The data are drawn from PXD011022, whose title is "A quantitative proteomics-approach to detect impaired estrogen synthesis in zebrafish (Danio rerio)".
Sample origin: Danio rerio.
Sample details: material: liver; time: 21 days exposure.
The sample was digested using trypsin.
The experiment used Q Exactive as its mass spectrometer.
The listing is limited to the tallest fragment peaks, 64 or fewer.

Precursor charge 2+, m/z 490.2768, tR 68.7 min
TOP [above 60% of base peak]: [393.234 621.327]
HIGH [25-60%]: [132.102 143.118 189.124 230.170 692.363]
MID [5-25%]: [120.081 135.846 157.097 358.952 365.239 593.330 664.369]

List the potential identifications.
#1 (tmt)-YPMAVGL [99%]

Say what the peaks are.
132.102 = y1, 157.097 = VG internal, 189.124 = y2, 230.170 = intact tag, 365.239 = a1, 393.234 = b1, 593.330 = a3, 621.327 = b3, 664.369 = a4, 692.363 = b4

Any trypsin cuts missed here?
Zero.